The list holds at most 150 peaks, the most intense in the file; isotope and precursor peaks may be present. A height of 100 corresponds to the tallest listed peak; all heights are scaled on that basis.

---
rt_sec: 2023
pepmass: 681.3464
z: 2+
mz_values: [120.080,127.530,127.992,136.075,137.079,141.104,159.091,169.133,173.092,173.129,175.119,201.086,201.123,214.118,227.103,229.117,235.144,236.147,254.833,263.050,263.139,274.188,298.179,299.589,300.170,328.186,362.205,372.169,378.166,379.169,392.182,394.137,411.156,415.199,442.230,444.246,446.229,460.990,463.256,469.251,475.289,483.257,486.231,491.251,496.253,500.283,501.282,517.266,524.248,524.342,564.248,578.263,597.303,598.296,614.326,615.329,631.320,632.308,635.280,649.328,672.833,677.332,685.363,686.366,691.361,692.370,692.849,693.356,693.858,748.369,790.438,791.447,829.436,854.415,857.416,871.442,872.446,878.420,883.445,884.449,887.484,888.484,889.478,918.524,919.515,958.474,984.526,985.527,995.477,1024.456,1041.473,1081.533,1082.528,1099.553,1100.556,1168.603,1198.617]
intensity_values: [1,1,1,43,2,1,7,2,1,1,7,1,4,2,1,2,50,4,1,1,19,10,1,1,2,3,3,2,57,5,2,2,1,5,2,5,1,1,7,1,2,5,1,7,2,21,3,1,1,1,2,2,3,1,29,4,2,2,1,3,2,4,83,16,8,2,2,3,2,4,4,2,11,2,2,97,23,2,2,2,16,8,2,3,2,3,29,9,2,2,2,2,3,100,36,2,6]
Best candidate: YVDLWANPEVR
Assignment confidence: almost certain
Could also be: -
Mods: none | Formula: C63H92N16O18 | Calculated monoisotopic mass: 1360.6776 Da | Precursor mass error: +0.5 ppm | Share of listed intensity explained: 84% | Species: Ferrimicrobium acidiphilum | Observed mass: 1360.678 Da | Residues whose order the peaks leave open: P8-E9
Assignments: y1 (175.119), y2 (274.188), y4 (500.283), y5 (614.326), y6 (685.363), y7 (871.442), y8 (984.526), y9 (1099.553), y10 (1198.617), b2 (263.139), b3 (378.166), b4 (491.251), b5 (677.332), b6 (748.369), y4-NH3 (483.257), y5-NH3 (597.303), y7-NH3 (854.415), y9-H2O (1081.533), y9-NH3 (1082.528), a2 (235.144), a4 (463.256), parent-NH3^2 (672.833), internal DL-CO (201.123), internal PE (227.103), internal DL (229.117), internal LW (300.170), internal VDL (328.186), internal WAN (372.169), internal DLW (415.199), imm Y (136.075), imm W (159.091), imm Y isotope (137.079), a2 isotope (236.147), b3 isotope (379.169), y4 isotope (501.282), y5 isotope (615.329), y6 isotope (686.366), y7 isotope (872.446), y8 isotope (985.527), y9 isotope (1100.556)

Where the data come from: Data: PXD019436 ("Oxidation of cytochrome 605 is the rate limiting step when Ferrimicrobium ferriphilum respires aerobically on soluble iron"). Source organism: Ferrimicrobium acidiphilum DSM 19497. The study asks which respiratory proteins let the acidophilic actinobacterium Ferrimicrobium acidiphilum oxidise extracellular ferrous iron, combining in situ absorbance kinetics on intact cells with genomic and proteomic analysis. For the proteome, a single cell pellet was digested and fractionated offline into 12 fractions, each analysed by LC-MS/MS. Sample details: strain: DSM 19497; material: cells. Digestion of the proteins employed trypsin. Spectra were recorded on Orbitrap Fusion using HCD fragmentation.